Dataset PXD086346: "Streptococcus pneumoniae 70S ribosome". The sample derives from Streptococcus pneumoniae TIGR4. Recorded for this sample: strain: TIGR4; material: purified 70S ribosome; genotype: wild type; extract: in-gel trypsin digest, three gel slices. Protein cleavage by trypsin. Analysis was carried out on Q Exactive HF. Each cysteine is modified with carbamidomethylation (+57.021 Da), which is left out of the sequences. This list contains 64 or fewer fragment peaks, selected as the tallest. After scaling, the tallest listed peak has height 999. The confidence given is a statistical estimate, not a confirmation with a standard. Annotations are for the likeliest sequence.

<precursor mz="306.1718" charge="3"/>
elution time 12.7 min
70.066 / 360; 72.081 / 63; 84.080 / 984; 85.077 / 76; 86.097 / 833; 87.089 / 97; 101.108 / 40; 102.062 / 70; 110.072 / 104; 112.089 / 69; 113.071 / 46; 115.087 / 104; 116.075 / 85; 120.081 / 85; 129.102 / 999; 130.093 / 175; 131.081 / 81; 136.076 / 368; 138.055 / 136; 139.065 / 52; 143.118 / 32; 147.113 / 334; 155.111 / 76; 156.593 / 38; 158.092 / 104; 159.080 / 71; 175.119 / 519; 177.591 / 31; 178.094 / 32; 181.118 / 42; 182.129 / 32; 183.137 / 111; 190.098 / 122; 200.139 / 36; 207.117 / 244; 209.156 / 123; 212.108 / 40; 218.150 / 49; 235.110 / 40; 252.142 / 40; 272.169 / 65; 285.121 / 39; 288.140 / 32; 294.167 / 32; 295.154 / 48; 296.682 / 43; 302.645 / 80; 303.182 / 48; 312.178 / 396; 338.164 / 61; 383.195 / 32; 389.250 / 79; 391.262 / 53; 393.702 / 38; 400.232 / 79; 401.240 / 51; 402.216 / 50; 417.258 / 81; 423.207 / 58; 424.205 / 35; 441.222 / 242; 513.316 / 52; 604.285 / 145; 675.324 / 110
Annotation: 175.119 = y1 +R | 312.178 = y2 +H | 156.593 = y2 2+ | 441.222 = y3 +E | 604.285 = y4 +Y | 302.645 = y4 2+ | 675.324 = y5 +A | 338.164 = y5 2+ | 402.216 = y6 2+ +K | 158.092 = y1-NH3 | 294.167 = y2-H2O | 295.154 = y2-NH3 | 423.207 = y3-H2O | 212.108 = y3-H2O 2+ | 393.702 = y6-NH3 2+ | 84.080 = imm K-NH3 | 86.097 = imm L/I | 101.108 = imm K | 110.072 = imm H | 112.089 = imm R-NH3 | 136.076 = imm Y
Ranking:
#1 LKAYEHR (prob. 0.99)
Modified residues: none | Formula: C41H65N13O11 | Calculated mass: 915.4926 Da | Matched intensity: 49% | Bond coverage: 6 of 6 | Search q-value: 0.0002 | From protein: Small ribosomal subunit protein uS10 (rpsJ, P66339) | Location: 10-16 | Neutral mass: 915.494 Da